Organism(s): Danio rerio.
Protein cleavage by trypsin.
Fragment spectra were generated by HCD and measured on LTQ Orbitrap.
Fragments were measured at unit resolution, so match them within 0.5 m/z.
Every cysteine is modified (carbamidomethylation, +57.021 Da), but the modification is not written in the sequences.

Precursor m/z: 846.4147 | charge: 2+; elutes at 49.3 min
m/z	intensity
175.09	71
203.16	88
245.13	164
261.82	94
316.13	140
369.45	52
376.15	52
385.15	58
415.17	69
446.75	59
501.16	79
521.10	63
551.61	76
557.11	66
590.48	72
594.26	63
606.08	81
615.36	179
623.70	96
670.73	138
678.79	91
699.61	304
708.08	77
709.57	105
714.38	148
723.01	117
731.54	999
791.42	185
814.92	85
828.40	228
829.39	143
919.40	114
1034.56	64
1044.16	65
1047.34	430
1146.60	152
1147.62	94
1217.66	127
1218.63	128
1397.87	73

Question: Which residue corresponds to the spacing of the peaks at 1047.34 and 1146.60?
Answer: The peaks are 99.26 apart, matching valine (V) with residue mass 99.07.

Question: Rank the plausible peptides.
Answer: MVPM(ox)AVQQSVSAANSR, probability 0.90; M(ox)VPMAVQQSVSAANSR, probability 0.10

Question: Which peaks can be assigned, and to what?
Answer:
| m/z | ion |
|---|---|
| 175.09 | y1 |
| 203.16 | a2 |
| 245.13 | y2-NH3 |
| 376.15 | y3 |
| 501.16 | y5-NH3 |
| 731.54 | y14^2 |
| 791.42 | y8 |
| 919.40 | y9 |
| 1047.34 | y10 |
| 1146.60 | y11 |
| 1147.62 | y11+i |
| 1217.66 | y12 |

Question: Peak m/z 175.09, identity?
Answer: The ion at m/z 175.09 is y1, corresponding to the last residue (R), charge 1+.

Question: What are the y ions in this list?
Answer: y1, y3, y8, y9, y10, y11, y12 and y14.

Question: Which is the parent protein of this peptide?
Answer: Programmed cell death 6-interacting protein (pdcd6ip, A0A8M2B6D5), residues 360 to 375.

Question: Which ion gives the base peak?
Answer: Ion y14^2 is the peak at m/z 731.54: the last 14 residues (PMAVQQSVSAANSR), charge 2+.